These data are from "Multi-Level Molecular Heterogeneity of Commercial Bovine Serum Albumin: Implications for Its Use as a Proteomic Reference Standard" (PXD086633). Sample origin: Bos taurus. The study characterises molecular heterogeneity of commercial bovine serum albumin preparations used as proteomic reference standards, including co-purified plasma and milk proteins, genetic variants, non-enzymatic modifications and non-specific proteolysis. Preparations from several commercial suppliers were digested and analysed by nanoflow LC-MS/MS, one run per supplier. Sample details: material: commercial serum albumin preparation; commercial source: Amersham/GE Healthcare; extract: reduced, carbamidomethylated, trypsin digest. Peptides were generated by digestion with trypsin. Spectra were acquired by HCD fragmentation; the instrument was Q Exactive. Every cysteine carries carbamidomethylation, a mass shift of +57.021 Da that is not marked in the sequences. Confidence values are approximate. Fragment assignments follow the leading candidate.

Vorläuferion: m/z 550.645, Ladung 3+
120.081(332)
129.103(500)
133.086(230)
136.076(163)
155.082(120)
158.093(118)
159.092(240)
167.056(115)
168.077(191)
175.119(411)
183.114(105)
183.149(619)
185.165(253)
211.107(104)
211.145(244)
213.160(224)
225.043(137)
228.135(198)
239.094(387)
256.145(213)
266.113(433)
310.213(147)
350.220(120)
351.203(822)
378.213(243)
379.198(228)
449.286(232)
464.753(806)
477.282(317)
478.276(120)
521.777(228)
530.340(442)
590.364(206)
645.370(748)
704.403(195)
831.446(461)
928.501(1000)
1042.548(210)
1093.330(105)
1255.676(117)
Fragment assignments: y1 +R at 175.119, y4 +QVK at 530.340, y5 +D at 645.370, y6 +W at 831.446, y7 +P at 928.501, y7^2 at 464.753, y8 +N at 1042.548, y8^2 at 521.777, b2-H2O at 168.077, b3-NH3 at 266.113, b4-H2O at 378.213, b4-NH3 at 379.198, b5-H2O at 477.282, b6-H2O at 590.364, b7-H2O at 704.403, a2 at 158.093, int. GP at 155.082, int. PI-CO at 183.149, int. IV-CO at 185.165, int. PI at 211.145, int. IV at 213.160, int. LN at 228.135, int. PIV at 310.213, imm. W at 159.092
Proposed peptide: QGPIVLNPWDQVKR
Confidence: 90%
Not ruled out: none
Modified residues: none
Matched intensity: 69%
Cleavages seen: 6 of 13
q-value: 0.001
From protein: Alpha-S2-casein (CSN1S2, P02663)
Position in protein: 116-129
Specificity: one end was not made by the enzyme